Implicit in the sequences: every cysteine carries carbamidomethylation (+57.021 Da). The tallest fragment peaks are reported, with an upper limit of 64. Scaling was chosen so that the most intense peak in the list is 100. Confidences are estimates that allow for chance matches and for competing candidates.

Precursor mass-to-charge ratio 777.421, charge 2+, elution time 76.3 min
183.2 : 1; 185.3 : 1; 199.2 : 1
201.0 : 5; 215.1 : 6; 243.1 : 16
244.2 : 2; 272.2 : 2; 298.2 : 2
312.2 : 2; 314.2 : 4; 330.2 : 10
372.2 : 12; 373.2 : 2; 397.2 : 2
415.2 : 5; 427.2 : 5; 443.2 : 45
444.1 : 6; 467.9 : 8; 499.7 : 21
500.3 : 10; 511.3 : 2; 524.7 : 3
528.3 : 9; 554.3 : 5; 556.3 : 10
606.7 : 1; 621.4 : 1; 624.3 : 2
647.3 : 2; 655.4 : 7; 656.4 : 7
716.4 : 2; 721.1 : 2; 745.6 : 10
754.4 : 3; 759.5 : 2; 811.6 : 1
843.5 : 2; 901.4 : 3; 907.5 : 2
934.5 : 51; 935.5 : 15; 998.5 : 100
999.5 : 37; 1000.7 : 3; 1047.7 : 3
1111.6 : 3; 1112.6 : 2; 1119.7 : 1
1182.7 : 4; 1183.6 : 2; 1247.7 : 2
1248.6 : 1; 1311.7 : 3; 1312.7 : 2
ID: IEEAIPM(ox)VTGPKPR
Probability correct: 0.98
Modifications: oxidation on M7
Elemental formula: C68H116N18O21S
Calculated mass: 1552.8283 Da
Share of listed intensity explained: 65%
Cleavages seen: 10 of 13
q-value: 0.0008
Precursor neutral mass: 1552.827 Da
Cleavage: one end was not made by the enzyme
Order taken from the database: G10-K12, P13-R14
Interpreted peaks:
183.2 : 1 none; 185.3 : 1 none; 199.2 : 1 none
201.0 : 5 none; 215.1 : 6 a_2; 243.1 : 16 b_2
244.2 : 2 none; 272.2 : 2 y_2; 298.2 : 2 none
312.2 : 2 none; 314.2 : 4 none; 330.2 : 10 none
372.2 : 12 b_3; 373.2 : 2 b_3 M+1; 397.2 : 2 none
415.2 : 5 a_4; 427.2 : 5 none; 443.2 : 45 b_4
444.1 : 6 b_4 M+1; 467.9 : 8 none; 499.7 : 21 y_9++
500.3 : 10 none; 511.3 : 2 none; 524.7 : 3 none
528.3 : 9 a_5; 554.3 : 5 y_5; 556.3 : 10 b_5
606.7 : 1 none; 621.4 : 1 none; 624.3 : 2 none
647.3 : 2 none; 655.4 : 7 y_6; 656.4 : 7 none
716.4 : 2 none; 721.1 : 2 y_13++; 745.6 : 10 none
754.4 : 3 y_7; 759.5 : 2 none; 811.6 : 1 none
843.5 : 2 none; 901.4 : 3 y_8; 907.5 : 2 none
934.5 : 51 none; 935.5 : 15 none; 998.5 : 100 y_9
999.5 : 37 y_9 M+1; 1000.7 : 3 none; 1047.7 : 3 none
1111.6 : 3 y_10; 1112.6 : 2 y_10 M+1; 1119.7 : 1 none
1182.7 : 4 y_11; 1183.6 : 2 y_11 M+1; 1247.7 : 2 none
1248.6 : 1 none; 1311.7 : 3 y_12; 1312.7 : 2 y_12 M+1

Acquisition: The origin of the sample is Danio rerio. Embryos dissociated with collagenase I; exosomes isolated from supernatant by ultracentrifugation; GFP-trap enrichment; nanoLC C18 100 min gradient on Orbitrap Fusion, HCD with ion trap MS2. Sample details: material: extracellular vesicles. Protease: trypsin. Fragment spectra were generated by HCD and measured on LTQ Orbitrap. Fragment m/z values are accurate only to about 0.5.